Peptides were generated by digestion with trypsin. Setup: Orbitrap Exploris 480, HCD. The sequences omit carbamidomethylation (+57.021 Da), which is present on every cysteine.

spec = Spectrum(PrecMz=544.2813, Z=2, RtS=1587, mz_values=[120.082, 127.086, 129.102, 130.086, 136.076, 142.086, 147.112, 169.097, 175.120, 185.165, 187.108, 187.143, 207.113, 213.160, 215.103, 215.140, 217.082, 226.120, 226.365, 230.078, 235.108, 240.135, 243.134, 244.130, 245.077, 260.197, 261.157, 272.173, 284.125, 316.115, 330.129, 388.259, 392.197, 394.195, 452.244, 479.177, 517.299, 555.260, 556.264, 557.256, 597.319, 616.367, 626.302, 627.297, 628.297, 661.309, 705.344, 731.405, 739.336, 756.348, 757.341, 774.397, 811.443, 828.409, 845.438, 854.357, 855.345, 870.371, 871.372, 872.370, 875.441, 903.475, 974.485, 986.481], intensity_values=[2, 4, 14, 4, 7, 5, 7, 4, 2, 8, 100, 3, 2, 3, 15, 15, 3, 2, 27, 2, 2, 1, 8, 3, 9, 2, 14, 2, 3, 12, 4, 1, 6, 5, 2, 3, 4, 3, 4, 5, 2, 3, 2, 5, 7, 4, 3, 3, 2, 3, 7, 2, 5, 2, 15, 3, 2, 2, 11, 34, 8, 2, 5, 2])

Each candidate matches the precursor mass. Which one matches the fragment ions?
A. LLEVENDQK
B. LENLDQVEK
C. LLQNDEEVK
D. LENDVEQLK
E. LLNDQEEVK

LENDVEQLK, candidate D. Totals of matched b and y ions: 2 for A, 5 for B, 2 for C, 9 for D and 2 for E.

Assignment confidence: fairly high
Explained peaks: 147.112 = y1 +K; 260.197 = y2 +L; 388.259 = y3 +Q; 517.299 = y4 +E; 616.367 = y5 +V; 731.405 = y6 +D; 845.438 = y7 +N; 974.485 = y8 +E; 243.134 = b2 +LE; 129.102 = y1-H2O; 130.086 = y1-NH3; 828.409 = y7-NH3; 215.140 = a2
Likely also present: DVDEAYMNK (2+), giving 215.103 = b2; 261.157 = y2; 330.129 = b3; 392.197 = y3; 555.260 = y4; 626.302 = y5; 870.371 = y7